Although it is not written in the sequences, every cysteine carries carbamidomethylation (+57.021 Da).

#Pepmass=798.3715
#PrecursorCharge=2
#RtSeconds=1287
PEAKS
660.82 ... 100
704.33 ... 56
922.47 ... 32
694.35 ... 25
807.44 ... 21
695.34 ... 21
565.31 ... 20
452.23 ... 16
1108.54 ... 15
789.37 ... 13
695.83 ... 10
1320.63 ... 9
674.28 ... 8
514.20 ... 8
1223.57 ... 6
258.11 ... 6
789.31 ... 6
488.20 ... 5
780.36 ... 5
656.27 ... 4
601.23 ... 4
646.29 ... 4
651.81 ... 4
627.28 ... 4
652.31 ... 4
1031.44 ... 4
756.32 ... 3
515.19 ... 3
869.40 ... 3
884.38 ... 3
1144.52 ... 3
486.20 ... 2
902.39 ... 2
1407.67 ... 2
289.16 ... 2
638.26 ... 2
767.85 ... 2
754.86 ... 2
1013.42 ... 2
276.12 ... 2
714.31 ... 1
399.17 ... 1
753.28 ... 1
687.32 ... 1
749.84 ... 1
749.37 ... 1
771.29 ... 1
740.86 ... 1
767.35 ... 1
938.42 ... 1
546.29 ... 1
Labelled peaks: 289.16 [y2], 452.23 [y3], 565.31 [y4], 694.35 [y5], 807.44 [y6], 922.47 [y7], 1108.54 [y8], 1223.57 [y9], 1320.63 [y10], 660.82 [y10++], 1407.67 [y11], 704.33 [y11++], 754.86 [y12++], 276.12 [b3], 488.20 [b5], 674.28 [b6], 789.31 [b7], 902.39 [b8], 1031.44 [b9], 1144.52 [b10], 651.81 [y10-H2O++], 652.31 [y10-NH3++], 695.83 [y11-NH3++], 258.11 [b3-H2O], 656.27 [b6-H2O], 771.29 [b7-H2O], 884.38 [b8-H2O], 1013.42 [b9-H2O], 646.29 [a6], 789.37 [prec-H2O++], 399.17 [internal PDW], 486.20 [internal SPDW], 514.20 [internal PDWD], 627.28 [internal PDWDL], 756.32 [internal PDWDLE]
Call: STSPDWDLELYNR (secure)
Calculated mass: 1594.7264 Da; Share of listed intensity explained: 89%; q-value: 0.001; Peptide ends: one end was not made by the enzyme; Stretches of unproven order: N12-R13

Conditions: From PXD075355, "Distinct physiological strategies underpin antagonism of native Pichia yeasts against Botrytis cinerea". Species in the dataset: Pichia kudriavzevii and Pichia kluyveri. Conditions of this sample: material: cells from culture; treatment: mono-culture. The peptides come from proteins digested with trypsin. The instrument in this experiment was timsTOF Pro.